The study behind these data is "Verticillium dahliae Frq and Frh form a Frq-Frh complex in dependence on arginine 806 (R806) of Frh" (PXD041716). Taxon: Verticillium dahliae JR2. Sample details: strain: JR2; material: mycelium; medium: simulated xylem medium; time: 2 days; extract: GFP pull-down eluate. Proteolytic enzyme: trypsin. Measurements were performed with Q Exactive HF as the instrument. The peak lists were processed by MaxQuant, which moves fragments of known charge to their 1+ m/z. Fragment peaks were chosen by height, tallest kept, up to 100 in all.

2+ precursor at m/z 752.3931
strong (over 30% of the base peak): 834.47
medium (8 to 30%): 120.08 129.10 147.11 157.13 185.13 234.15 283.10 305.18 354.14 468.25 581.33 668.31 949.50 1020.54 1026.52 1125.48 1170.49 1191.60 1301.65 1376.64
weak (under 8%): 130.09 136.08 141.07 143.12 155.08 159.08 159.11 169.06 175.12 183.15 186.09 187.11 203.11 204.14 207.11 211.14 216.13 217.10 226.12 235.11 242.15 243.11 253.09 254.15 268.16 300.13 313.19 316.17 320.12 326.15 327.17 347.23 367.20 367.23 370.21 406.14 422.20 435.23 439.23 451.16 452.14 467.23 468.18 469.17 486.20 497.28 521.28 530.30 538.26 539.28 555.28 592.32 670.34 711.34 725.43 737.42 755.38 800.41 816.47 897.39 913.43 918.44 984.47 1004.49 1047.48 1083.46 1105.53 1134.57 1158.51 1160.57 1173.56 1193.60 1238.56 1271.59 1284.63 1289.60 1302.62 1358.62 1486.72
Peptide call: ALQGNADPGVLYGTK
Estimated probability: 99%
Formula: C66H106N18O22
Monoisotopic mass: 1502.7729 Da
Precursor mass error: -0.8 ppm
Matched intensity: 55%
Cleavages seen: 11 of 14
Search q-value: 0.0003
Measured neutral mass: 1502.772 Da
Fragment ions:
y1+	147.11
y3+	305.18
y4+	468.25
y5+	581.33
y7+	737.42
y8+	834.47
y9+	949.50
y10+	1020.54
y11+	1134.57
y12+	1191.60
b2+	185.13
b3+	313.19
b4+	370.21
b6+	555.28
y1-H2O+	129.10
y1-NH3+	130.09
y8-H2O+	816.47
y13-H2O+	1301.65
b5-NH3+	467.23
b6-NH3+	538.26
a2+	157.13
int GT-H2O	141.07
int PG	155.08
int GT	159.08
int QG	186.09
int LQ	242.15
int GNA	243.11
int PGV	254.15
int QGN	300.13
int PGVL	367.23
int PGVLY	530.30
imm Y	136.08